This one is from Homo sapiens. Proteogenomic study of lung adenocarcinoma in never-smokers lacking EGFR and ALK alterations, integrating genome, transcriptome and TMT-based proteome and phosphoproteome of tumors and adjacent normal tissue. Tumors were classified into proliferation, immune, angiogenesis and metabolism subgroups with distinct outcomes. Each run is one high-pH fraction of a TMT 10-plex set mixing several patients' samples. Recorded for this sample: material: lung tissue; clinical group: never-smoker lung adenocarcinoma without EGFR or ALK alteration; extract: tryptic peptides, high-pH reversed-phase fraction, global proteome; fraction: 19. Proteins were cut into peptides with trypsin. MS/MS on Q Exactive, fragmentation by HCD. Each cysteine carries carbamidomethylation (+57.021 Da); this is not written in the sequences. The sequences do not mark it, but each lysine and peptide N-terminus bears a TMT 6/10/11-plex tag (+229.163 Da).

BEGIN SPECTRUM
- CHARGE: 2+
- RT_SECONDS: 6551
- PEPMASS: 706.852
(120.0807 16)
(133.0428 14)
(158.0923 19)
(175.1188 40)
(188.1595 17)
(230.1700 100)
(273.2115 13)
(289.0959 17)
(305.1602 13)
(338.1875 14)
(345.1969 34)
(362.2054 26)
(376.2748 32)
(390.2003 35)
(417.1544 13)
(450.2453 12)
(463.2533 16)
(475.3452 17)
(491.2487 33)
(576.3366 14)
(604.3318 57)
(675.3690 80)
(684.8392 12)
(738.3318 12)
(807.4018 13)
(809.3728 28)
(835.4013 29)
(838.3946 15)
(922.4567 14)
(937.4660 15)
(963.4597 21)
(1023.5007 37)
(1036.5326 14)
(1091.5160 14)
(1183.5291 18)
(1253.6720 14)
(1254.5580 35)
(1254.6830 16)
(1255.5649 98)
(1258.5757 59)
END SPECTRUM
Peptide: CTLACQQFR (near certain)
Modifications: only the fixed ones; Molecular formula: C56[13C]4H98N17[15N]O17S2; Intensity explained: 61%; Cleavages seen: 8 of 8; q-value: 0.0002; Source protein: Protein XRP2 (RP2, O75695); Measured neutral mass: 1411.689 Da
Annotated peaks: 120.08 [imm(F)], 133.04 [imm(C(cam))], 158.09 [y1-NH3], 175.12 [y1], 230.17 [whole tag], 289.10 [int. CQ], 305.16 [y2-NH3], 362.21 [a1], 390.20 [b1], 417.15 [int. CQQ], 450.25 [y3], 463.25 [a2], 491.25 [b2], 576.34 [a3], 604.33 [b3], 675.37 [b4], 738.33 [y5], 807.40 [a5], 809.37 [y6], 835.40 [b5], 922.46 [y7], 963.46 [b6], 1023.50 [y8], 1091.52 [b7]